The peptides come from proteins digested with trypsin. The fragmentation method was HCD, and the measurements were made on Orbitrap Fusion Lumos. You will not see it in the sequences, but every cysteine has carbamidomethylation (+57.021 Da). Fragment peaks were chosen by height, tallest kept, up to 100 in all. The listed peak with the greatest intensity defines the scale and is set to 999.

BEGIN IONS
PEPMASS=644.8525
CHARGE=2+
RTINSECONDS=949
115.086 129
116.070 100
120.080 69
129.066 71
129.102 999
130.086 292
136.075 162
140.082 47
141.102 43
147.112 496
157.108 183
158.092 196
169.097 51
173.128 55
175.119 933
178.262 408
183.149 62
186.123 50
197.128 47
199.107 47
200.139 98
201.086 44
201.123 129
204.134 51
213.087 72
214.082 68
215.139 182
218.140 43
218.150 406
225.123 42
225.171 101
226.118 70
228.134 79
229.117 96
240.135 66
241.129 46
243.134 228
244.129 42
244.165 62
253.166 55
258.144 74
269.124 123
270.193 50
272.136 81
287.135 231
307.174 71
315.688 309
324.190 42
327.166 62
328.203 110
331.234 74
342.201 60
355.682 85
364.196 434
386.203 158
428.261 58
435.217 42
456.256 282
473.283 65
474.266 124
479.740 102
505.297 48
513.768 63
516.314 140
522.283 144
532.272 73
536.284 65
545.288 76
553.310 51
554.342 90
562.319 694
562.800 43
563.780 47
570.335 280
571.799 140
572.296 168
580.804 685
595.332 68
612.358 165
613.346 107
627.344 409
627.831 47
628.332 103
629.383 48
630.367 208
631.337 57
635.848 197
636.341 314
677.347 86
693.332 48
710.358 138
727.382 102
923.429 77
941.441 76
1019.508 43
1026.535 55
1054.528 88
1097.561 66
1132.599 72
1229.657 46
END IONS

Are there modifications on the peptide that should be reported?
Yes. Modification list: deamidation on N6.

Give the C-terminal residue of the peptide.
Lysine, i.e. K.

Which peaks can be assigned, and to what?
147.112 is y1 +K, 218.150 is y2 +A, 331.234 is y3 +L, 505.297 is y5 +SS, 562.319 is y6 +G, 677.347 is y7 +N(+0.98), 1019.508 is y10 +GER, 1132.599 is y11 +L, 270.193 is b2 +RL, 456.256 is b4 +GE, 612.358 is b5 +R, 727.382 is b6 +N(+0.98), 364.196 is b6^2, 479.740 is b9^2 +GSS, 536.284 is b10^2 +L, 571.799 is b11^2 +A, 129.102 is y1-H2O, 130.086 is y1-NH3, 200.139 is y2-H2O, 201.123 is y2-NH3, 545.288 is y6-NH3, 253.166 is b2-NH3, 595.332 is b5-NH3, 710.358 is b6-NH3, 355.682 is b6-NH3^2, 941.441 is b9-NH3, 1054.528 is b10-NH3, 428.261 is a4, 635.848 is prec-H2O^2, 636.341 is prec-NH3^2, 572.296 is b11^2 isotope

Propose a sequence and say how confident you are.
RLGERN(+0.98)GSSLAK (99%)

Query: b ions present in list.
b2, b4, b5, b6, b9, b10 and b11.

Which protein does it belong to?
Histone H1.10 (H1-10, Q92522), residues 58 to 69.

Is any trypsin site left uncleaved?
It contains 2, located after R1 and R5.